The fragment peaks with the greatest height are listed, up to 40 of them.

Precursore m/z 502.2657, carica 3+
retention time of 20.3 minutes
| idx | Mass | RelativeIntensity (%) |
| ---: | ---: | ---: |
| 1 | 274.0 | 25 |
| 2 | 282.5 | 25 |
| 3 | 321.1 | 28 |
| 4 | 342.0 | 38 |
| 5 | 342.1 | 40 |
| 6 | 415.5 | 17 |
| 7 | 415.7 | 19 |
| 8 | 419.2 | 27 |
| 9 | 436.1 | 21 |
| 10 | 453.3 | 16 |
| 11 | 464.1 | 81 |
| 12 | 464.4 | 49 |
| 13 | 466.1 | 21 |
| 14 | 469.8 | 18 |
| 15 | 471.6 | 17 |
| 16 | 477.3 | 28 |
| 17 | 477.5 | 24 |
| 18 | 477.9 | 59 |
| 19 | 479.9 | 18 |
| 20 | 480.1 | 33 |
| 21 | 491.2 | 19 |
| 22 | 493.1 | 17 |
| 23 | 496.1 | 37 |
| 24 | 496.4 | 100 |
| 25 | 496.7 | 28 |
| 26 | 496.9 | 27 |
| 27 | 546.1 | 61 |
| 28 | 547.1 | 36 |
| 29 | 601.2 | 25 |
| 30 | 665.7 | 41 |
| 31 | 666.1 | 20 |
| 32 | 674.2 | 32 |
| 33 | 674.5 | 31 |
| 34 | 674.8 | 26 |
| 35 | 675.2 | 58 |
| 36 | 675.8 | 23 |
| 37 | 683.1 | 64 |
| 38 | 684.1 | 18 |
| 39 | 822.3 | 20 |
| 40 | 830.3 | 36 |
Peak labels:
546.1	y3 +K[Glutaryl]ER
683.1	y4 +H
342.1	y4++
830.3	y5 +F
415.7	y5++
419.2	b1 +[TMTpro]-N
675.2	b3 +QQ
822.3	b4 +F
601.2	b6++ +HK[Glutaryl]
665.7	b7++ +E
274.0	b2++ or y3++
479.9	y6++ or b5++
496.4	prec-H2O+++
684.1	y4 isotope
Rank 1: [TMTpro]-NQQFHK[Glutaryl]ER
Match probability: 90%
Modifications: a TMTpro tag on the N-terminus and glutarylation on K6; Elemental formula: C59[13C]7H102N18[15N]2O20; Theoretical neutral mass: 1503.7755 Da; Intensity explained: 42%; Bond coverage: 6 of 7; Species: Homo sapiens; Observed mass: 1503.775 Da

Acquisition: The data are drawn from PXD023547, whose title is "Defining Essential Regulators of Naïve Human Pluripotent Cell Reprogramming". The sample analysed here came from Homo sapiens. Sample details: material: pluripotent stem cell chromatin; extract: anti-PCGF3+5 chromatin immunoprecipitation (RIME). Proteolysis: trypsin. Note that the data were acquired on Orbitrap Fusion Lumos with CID fragmentation. Low-resolution MS/MS; allow 0.5 m/z on fragment masses.